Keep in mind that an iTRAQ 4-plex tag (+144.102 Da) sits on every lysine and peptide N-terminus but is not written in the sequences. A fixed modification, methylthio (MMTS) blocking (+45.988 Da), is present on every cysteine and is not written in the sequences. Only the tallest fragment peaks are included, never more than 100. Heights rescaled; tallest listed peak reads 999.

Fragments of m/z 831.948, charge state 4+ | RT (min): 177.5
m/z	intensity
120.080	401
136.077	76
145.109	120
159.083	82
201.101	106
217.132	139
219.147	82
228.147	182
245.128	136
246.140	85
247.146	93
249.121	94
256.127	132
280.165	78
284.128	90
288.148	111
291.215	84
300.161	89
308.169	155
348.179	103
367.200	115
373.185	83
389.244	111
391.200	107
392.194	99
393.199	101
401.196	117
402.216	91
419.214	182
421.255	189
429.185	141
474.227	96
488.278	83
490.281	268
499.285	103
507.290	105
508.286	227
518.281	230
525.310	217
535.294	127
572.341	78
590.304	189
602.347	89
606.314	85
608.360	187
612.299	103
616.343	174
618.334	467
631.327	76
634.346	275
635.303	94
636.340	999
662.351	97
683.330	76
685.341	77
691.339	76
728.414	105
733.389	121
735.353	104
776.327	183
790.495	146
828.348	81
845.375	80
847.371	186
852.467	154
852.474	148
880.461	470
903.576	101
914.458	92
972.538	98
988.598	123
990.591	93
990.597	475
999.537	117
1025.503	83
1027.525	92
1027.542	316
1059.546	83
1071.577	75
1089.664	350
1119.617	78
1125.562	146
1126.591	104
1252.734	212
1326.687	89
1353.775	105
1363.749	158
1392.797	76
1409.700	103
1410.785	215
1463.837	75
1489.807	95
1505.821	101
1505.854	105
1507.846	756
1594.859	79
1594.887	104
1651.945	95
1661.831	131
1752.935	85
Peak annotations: immonium F (120.08); immonium Y (136.08); cleaved tag (145.11); int. PF-CO (217.13); int. PF (245.13); int. FT (249.12); int. PGT (256.13); b1 (308.17); int. QPF (373.19); y3 (389.24); int. PFF (392.19); b2 (421.26); b3-H2O (490.28); b3 (508.29); y4 (518.28); b4-H2O (618.33); b4 (636.34); int. PFFVAE (691.34); b5 (733.39); y5 (790.50); a6 (852.47); b6 (880.46); y6 (903.58); y7 (990.60); a7 (999.54); b7 (1027.54); y8 (1089.66); b8 (1126.59); y9 (1252.73); b10 (1326.69); y10 (1353.78); y11-H2O (1392.80); y11 (1410.79); y12-H2O (1489.81); y12 (1507.85); y13 (1594.89); y14 (1651.95); y15 (1752.94)
Ranking:
  YLSQPFFVAEVFTGSPGTYVSLKETIR: firm
Modifications: only the fixed ones
Formula: C151[13C]6H238N34[15N]2O43
Monoisotopic mass: 3323.7686 Da
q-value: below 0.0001
From protein: ATP synthase subunit beta (atpD, A0A2W1K1F3)
Neutral mass: 3323.763 Da
Order not shown by the fragments: A9-E10, V11-F12, T25-R27

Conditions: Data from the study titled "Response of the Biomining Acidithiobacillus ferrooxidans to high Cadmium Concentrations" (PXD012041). The specimen is from Acidithiobacillus ferrooxidans ATCC 53993. Sample conditions: strain: ATCC 53993; material: cells; itraq mix: control (114), adapted to 100 mM CdSO4 (115), 60 min shock in 75 mM CdSO4 (116). Protein digestion was performed with trypsin. The data come from TripleTOF 5600.